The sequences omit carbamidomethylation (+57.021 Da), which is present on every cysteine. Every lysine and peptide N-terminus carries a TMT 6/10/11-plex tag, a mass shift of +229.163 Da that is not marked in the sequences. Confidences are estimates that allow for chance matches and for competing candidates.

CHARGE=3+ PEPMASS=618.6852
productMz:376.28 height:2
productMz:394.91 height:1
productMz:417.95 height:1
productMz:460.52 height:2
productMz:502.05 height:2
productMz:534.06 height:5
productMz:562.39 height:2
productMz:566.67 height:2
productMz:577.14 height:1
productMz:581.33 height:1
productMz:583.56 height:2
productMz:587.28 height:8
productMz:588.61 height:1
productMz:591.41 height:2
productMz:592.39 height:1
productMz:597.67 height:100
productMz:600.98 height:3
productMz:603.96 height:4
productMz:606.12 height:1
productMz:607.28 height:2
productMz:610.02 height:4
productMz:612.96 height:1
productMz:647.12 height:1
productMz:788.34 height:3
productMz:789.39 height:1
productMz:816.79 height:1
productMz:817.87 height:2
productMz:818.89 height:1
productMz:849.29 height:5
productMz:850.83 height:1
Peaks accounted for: 562.39 y3, 788.34 y5, 587.28 b1, 534.06 b5(2+), 789.39 y5 M+1
Peptide matches: {"KQFGM(+15.99)PEGEK": "fairly confident, 90%"}
PTMs: oxidation on M5; Formula: C74[13C]12H139N16[15N]3O23S; Monoisotopic mass: 1853.0326 Da; Precursor error: +0.7 ppm; From protein: TBC1 domain family member 9B (TBC1D9B, Q66K14); Protein positions: 146-155; Species: Homo sapiens; Precursor neutral mass: 1853.034 Da

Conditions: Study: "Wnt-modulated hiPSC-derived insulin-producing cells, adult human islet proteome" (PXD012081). The specimen is from Homo sapiens. Sample conditions: run type: fraction series; material: hiPSC-derived pancreatic endocrine cells and adult pancreatic islets (mixed in TMT pool); extract: basic pH reversed-phase peptide fraction. Proteolysis was carried out with trypsin. Which instrument and fragmentation? Orbitrap Fusion and CID. Fragments were measured at unit resolution, so match them within 0.5 m/z.